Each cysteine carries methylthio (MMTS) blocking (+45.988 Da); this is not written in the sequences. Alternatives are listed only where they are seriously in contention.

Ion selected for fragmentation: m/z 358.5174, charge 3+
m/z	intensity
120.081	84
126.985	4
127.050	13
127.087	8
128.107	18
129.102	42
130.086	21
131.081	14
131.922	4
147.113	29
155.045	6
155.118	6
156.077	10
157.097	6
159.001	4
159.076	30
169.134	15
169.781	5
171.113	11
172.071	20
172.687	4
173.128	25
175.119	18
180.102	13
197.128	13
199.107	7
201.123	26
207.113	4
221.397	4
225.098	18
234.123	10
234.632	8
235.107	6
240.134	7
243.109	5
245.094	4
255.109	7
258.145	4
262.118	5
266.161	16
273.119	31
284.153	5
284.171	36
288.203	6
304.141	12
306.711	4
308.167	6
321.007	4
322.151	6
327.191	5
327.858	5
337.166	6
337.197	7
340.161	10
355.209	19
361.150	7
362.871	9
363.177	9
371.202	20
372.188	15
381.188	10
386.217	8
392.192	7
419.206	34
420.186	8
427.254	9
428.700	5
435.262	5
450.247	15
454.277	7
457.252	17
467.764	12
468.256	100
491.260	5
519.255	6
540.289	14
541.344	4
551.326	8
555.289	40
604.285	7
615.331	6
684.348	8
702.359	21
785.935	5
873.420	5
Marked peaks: 147.113 [y1 +K], 284.171 [y2 +H], 371.202 [y3 +S], 468.256 [y4 +P], 234.632 [y4²⁺], 555.289 [y5 +S], 702.359 [y6 +F], 873.420 [y8 +GN], 201.123 [b2 +VT], 258.145 [b3 +G], 372.188 [b4 +N], 519.255 [b5 +F], 129.102 [y1-H2O], 130.086 [y1-NH3], 266.161 [y2-H2O], 450.247 [y4-H2O], 684.348 [y6-H2O], 428.700 [y8-NH3²⁺], 240.134 [b3-H2O], 173.128 [a2], 491.260 [a5], 131.081 [TG-CO internal], 159.076 [TG internal], 172.071 [GN internal], 207.113 [FS-CO internal], 225.098 [SH internal], 234.123 [NF-CO internal], 235.107 [FS internal], 255.109 [TGN-H2O internal], 262.118 [NF internal], 273.119 [TGN internal], 304.141 [PSH-H2O internal], 322.151 [PSH internal], 420.186 [TGNF internal], 120.081 [immonium F]
Possible sequences: {"VTGNFSPSHK": "firm"}
Mods: none; Calculated mass: 1072.5302 Da; Precursor mass error: +0.2 ppm; Explained intensity: 62%; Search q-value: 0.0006; Precursor neutral mass: 1072.530 Da; Residues whose order the peaks leave open: V1-T2

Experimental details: Organism(s): Marchantia polymorpha. The protease here was trypsin. The peptide ions were fragmented by HCD; the mass spectrometer was Orbitrap Exploris 480.